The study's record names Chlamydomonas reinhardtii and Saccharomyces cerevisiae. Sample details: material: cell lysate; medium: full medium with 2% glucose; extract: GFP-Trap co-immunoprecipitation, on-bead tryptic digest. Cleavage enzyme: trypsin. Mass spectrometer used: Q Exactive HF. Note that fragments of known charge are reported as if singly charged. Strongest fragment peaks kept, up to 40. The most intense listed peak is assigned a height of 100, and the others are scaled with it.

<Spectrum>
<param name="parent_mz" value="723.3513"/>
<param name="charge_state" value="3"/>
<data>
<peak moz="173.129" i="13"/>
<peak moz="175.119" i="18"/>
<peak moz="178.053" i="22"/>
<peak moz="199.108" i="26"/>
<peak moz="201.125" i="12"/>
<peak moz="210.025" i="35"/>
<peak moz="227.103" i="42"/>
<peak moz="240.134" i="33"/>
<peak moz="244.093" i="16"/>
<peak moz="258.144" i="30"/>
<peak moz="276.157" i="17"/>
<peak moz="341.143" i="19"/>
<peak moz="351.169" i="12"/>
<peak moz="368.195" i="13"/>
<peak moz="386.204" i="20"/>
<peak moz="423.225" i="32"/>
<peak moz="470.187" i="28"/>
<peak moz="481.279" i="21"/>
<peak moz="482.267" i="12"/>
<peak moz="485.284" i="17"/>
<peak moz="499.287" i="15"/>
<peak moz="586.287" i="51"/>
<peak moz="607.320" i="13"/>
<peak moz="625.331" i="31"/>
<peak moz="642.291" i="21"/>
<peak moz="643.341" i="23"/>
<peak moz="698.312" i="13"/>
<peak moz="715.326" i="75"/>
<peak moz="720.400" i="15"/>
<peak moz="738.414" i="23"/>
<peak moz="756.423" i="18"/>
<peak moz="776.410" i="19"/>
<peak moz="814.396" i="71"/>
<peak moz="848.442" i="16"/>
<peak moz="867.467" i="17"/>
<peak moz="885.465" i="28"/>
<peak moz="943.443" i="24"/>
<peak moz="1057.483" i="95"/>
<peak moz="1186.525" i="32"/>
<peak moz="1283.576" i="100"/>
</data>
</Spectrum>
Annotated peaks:
* 173.129 = int(SI-CO)
* 199.108 = int(EP-CO)
* 201.125 = int(SI)
* 227.103 = int(EP)
* 240.134 = b2-H2O
* 244.093 = int(EN)
* 258.144 = b2
* 276.157 = y2
* 341.143 = int(PEN)
* 368.195 = b3-H2O
* 386.204 = b3
* 423.225 = y3
* 470.187 = int(EPEN)
* 481.279 = b4-H2O
* 499.287 = b4
* 586.287 = y4
* 625.331 = b6-H2O
* 642.291 = y10^2
* 643.341 = b6
* 715.326 = y5
* 738.414 = b7-H2O
* 756.423 = b7
* 814.396 = y6
* 885.465 = b8
* 943.443 = y7
* 1057.483 = y8
* 1186.525 = y9
* 1283.576 = y10
Best hit: EKQIGSIEPENEVEYFEK
Probability correct: 99%
Molecular formula: C96H146N22O35
Calculated mass: 2167.0321 Da
Mass error: -0.0 ppm
Share of listed intensity explained: 81%
Bonds covered: 14 of 17
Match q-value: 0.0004